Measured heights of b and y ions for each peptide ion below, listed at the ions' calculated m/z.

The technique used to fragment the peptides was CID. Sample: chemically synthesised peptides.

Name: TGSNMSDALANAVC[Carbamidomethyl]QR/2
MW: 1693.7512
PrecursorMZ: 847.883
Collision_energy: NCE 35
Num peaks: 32
246.108 3 b3
303.178 56 y2
360.151 21 b4
463.208 722 y3
466.243 5 y8(2+)
491.192 69 b5
559.275 7 y10(2+)
562.277 385 y4
578.224 28 b6
633.314 357 y5
668.311 11 y12(2+)
693.251 130 b7
725.332 40 y13(2+)
747.357 840 y6
764.288 102 b8
768.848 55 y14(2+)
797.359 24 y15(2+)
818.394 999 y7
877.372 192 b9
931.478 540 y8
948.409 184 b10
1002.515 278 y9
1062.452 89 b11
1117.542 264 y10
1133.489 166 b12
1204.574 408 y11
1232.558 260 b13
1335.614 69 y12
1392.588 31 b14
1449.657 6 y13
1520.647 41 b15
1536.689 1 y14

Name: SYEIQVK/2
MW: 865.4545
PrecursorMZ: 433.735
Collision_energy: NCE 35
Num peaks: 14
147.113 21 y1
244.166 1 y4(2+)
246.181 28 y2
251.103 337 b2
308.687 3 y5(2+)
374.240 59 y3
380.145 88 b3
390.219 33 y6(2+)
487.324 193 y4
493.229 26 b4
616.366 999 y5
621.288 19 b5
720.356 50 b6
779.430 7 y6

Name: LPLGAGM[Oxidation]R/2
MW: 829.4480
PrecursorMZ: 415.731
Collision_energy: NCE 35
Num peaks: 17
175.119 6 y1
211.144 131 b2
225.610 1 y4(2+)
254.121 1 y5(2+)
310.663 82 y6(2+)
322.154 5 y2
324.228 65 b3
359.189 999 y7(2+)
379.176 60 y3
381.250 23 b4
450.213 50 y4
452.287 28 b5
507.234 299 y5
509.308 5 b6
620.318 273 y6
656.344 6 b7
717.371 59 y7

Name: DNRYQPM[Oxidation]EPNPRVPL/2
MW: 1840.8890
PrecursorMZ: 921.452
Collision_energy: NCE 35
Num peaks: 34
328.223 1 y3
386.178 8 b3
396.740 1 y7(2+)
461.198 1 b7(2+)
461.261 1 y8(2+)
484.324 1 y4
525.719 1 b8(2+)
549.242 6 b4
574.245 1 b9(2+)
581.377 34 y5
583.305 4 y10(2+)
631.267 1 b10(2+)
647.335 1 y11(2+)
677.300 35 b5
679.793 6 b11(2+)
695.420 6 y6
757.844 31 b12(2+)
774.353 19 b6
792.473 196 y7
806.917 12 y13(2+)
807.378 37 b13(2+)
855.904 66 b14(2+)
863.938 999 y14(2+)
921.388 1 b7
921.515 1 y8
1050.431 84 b8
1068.551 16 y9
1147.484 4 b9
1165.603 40 y10
1261.527 20 b10
1293.662 5 y11
1358.579 1 b11
1456.725 10 y12
1514.681 1 b12

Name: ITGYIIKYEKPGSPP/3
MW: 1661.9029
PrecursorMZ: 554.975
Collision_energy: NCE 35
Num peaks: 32
213.123 31 y2
215.139 57 b2
272.160 6 b3
300.155 2 y3
356.187 4 y7(2+)
357.177 4 y4
395.247 8 b7(2+)
435.224 20 b4
437.719 16 y8(2+)
454.230 25 y5
501.766 42 y9(2+)
548.308 16 b5
558.308 3 y10(2+)
582.325 19 y6
605.348 8 b10(2+)
614.850 77 y11(2+)
661.392 19 b6
682.385 10 b12(2+)
696.382 37 y12(2+)
711.367 16 y7
724.893 999 y13(2+)
725.901 225 b13(2+)
774.427 56 b14(2+)
775.417 465 y14(2+)
789.487 10 b7
874.430 31 y8
952.550 4 b8
1002.525 3 y9
1081.593 12 b9
1115.609 1 y10
1228.694 1 y11
1306.741 1 b11

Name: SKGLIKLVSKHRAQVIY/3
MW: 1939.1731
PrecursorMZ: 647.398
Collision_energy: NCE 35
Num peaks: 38
182.081 7 y1
216.134 42 b2
250.166 1 b5(2+)
273.156 5 b3
295.165 30 y2
314.213 7 b6(2+)
386.240 20 b4
394.234 10 y3
420.289 6 b8(2+)
443.748 69 y7(2+)
499.324 55 b5
507.796 8 y8(2+)
527.853 103 b10(2+)
551.312 21 y9(2+)
593.329 68 y5
596.382 16 b11(2+)
600.846 6 y10(2+)
627.419 50 b6
657.388 14 y11(2+)
674.433 32 b12(2+)
709.951 31 b13(2+)
721.436 118 y12(2+)
740.503 14 b7
749.430 40 y6
773.981 129 b14(2+)
777.978 134 y13(2+)
823.515 314 b15(2+)
834.520 74 y14(2+)
839.571 59 b8
863.030 999 y15(2+)
880.057 704 b16(2+)
886.489 101 y7
926.603 23 b9
1014.584 18 y8
1054.698 52 b10
1101.616 6 y9
1200.685 9 y10
1313.769 1 y11